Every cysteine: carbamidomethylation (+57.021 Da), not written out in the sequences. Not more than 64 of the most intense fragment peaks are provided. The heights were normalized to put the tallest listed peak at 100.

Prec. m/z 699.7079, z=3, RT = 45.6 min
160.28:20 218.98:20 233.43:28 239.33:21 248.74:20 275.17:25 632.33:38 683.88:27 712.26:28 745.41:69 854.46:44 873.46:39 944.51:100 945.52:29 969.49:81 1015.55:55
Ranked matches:
  LAAAGLDLEDLAAQLQ(deam)VEGAK, probability 85%
Modified residues: deamidation on Q16
Monoisotopic mass: 2096.1001 Da
Protein: Transaldolase (tal, A0A0D8FYC5)
Measured neutral mass: 2096.102 Da
Residues the ladder does not order: L1-E9, Q16-E18, G19-K21
Assigned peaks:
275.17: y3
632.33: y6
745.41: y7
873.46: y8
944.51: y9
1015.55: y10
854.46: b9
969.49: b10

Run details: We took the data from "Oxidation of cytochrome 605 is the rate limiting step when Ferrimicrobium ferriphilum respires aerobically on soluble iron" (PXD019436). Taxonomy: Ferrimicrobium acidiphilum DSM 19497. Sample details: strain: DSM 19497; material: cells. Digest: trypsin. Instrument: Orbitrap Fusion, HCD.